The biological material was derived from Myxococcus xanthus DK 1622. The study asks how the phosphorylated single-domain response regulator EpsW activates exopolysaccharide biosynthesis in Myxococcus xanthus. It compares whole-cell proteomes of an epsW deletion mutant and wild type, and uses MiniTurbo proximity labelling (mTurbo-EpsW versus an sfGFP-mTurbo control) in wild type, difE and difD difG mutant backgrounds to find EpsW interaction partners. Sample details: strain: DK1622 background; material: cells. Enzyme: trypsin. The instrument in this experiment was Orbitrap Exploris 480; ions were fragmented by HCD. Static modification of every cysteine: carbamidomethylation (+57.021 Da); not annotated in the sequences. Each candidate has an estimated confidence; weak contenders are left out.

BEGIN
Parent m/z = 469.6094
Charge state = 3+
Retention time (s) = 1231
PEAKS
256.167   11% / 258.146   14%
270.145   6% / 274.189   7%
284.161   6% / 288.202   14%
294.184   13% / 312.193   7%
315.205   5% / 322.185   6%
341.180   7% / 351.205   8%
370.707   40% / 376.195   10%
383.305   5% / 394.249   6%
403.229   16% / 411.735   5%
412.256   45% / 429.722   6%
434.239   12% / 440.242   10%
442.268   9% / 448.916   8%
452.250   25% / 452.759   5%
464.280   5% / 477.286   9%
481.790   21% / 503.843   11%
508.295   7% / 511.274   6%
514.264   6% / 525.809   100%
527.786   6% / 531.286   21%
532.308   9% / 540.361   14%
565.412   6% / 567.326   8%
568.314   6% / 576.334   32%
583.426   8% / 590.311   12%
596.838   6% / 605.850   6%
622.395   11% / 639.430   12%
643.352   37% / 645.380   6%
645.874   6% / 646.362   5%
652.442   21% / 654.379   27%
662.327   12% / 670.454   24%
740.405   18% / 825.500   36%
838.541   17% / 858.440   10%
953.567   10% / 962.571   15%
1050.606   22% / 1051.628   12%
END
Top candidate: VGVTPQWVKPPAK
Confidence: 99%
Modified residues: none
Formula: C67H107N17O16
Calculated monoisotopic mass: 1405.8082 Da
Error: -1.3 ppm
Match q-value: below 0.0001
Residues whose order the peaks leave open: G2-V3, P11-K13
Assignments: 256.167 (b3), 258.146 (int(GVT)), 315.205 (y3), 394.249 (y4-18), 412.256 (y4), 477.286 (y8(2+)), 525.809 (y9(2+)), 540.361 (y5), 567.326 (y10-18(2+)), 576.334 (y10(2+)), 622.395 (y6-17), 639.430 (y6), 645.380 (y12-18(2+)), 645.874 (y12-17(2+)), 654.379 (y12(2+)), 825.500 (y7), 953.567 (y8), 1050.606 (y9)